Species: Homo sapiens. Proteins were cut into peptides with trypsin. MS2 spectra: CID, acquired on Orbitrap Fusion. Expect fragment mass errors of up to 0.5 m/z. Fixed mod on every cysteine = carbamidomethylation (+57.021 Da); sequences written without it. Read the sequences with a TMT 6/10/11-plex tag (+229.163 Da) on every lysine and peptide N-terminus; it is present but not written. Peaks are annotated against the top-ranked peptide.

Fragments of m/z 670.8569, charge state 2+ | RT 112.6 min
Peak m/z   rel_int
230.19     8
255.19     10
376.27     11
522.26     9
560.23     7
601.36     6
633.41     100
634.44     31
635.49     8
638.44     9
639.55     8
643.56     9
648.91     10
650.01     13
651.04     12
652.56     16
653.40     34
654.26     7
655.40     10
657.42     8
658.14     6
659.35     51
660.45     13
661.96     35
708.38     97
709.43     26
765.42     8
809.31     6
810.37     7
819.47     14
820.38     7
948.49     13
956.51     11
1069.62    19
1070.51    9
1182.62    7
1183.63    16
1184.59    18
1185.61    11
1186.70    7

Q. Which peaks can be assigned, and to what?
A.
mz,ion
633.41,y5+
819.47,y7+
948.49,y8+
522.26,b2+
708.38,b4+
809.31,b5+
956.51,b6+
1069.62,b7+
255.19,y2-NH3+
661.96,prec-H2O++
634.44,y5+ 13C
709.43,b4+ 13C
820.38,y7+ 13C
1070.51,b7+ 13C

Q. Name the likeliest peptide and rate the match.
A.
* YEADTFLPR, almost certain, 99%

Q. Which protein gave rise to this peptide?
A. Helicase SRCAP (SRCAP, Q6ZRS2), residues 958 to 966.

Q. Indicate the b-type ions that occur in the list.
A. b2, b4, b5, b6 and b7.

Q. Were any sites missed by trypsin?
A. No.